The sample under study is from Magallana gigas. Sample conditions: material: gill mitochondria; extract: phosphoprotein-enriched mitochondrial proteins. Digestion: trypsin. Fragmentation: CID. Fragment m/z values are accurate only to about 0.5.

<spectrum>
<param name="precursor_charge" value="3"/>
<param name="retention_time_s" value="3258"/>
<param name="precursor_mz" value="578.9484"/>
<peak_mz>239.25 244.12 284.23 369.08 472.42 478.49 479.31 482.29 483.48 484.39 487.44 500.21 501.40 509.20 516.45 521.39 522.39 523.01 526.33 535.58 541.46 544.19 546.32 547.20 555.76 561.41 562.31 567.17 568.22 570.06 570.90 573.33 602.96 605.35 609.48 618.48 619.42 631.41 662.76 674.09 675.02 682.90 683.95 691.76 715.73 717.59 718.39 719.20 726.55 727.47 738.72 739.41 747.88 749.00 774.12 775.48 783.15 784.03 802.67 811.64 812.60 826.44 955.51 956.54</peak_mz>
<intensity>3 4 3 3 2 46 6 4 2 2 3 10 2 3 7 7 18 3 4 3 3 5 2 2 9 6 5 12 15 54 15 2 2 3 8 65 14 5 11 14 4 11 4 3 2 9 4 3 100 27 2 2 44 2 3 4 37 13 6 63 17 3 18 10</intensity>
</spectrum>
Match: IGISEPSYHTETVC(+71.04)K (confidence 0.70)
Assignments:
521.39 → y4
526.33 → y8++
570.06 → y9++
618.48 → y10++
682.90 → y11++
726.55 → y12++
783.15 → y13++
522.39 → y13+++
811.64 → y14++
284.23 → b3
500.21 → b5
609.48 → y10-H2O++
674.09 → y11-H2O++
717.59 → y12-H2O++
482.29 → b5-H2O
501.40 → b5 iso1